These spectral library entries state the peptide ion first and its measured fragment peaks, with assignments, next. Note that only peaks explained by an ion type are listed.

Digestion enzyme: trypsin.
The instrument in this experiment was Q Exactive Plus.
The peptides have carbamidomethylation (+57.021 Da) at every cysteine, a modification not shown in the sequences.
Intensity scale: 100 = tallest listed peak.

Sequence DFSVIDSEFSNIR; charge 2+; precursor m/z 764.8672
120.081	14	F immonium
159.112	25	internal SV-CO
175.119	12	y1
187.108	17	internal SV
201.123	8	internal ID-CO
229.118	7	internal ID
235.107	56	a2
263.102	38	b2
332.123	86	b3-H2O
350.134	34	b3
402.245	5	y3
431.192	46	b4-H2O
449.202	11	b4
489.276	13	y4
636.344	23	y5
852.417	50	y7
950.414	6	y8-NH3
967.445	93	y8
1080.530	100	y9
1179.597	13	y10
1266.634	23	y11
Confidence: firm, 99%

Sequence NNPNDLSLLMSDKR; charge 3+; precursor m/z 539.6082
175.119	32	y1
201.123	18	internal LS
212.066	60	b2-NH3
212.102	22	internal NP
229.094	41	b2
303.214	100	y2
327.129	61	internal PND
375.202	17	y6 2+
440.215	15	internal PNDL
463.579	33	y12 3+
475.260	17	y8 2+
505.273	41	y4
636.312	78	y5
646.333	30	y11 2+
694.864	88	y12 2+
749.396	53	y6
862.476	24	y7
949.513	52	y8
1062.592	17	y9
Confidence: firm, 99%

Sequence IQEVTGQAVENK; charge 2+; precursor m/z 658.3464
129.102	9	y1-H2O
147.113	7	y1
214.155	6	a2
225.123	26	b2-NH3
242.149	71	b2
244.092	26	internal EN
257.125	4	internal GQA
261.155	19	y2
287.133	6	internal TGQ
312.155	4	internal EVT-H2O
330.166	4	internal EVT
339.166	4	internal QEV-H2O
357.176	78	internal QEV
372.187	13	y3-H2O
390.198	22	y3
442.266	12	a4
458.224	5	internal QEVT
470.260	7	b4
489.266	16	y4
560.303	16	y5
592.797	19	y11-H2O 2+
688.359	4	y6
745.382	44	y7
829.402	6	y8-NH3
846.431	80	y8
1074.541	100	y10
1185.574	12	y11-NH3
1202.590	5	y11
Confidence: firm, 99%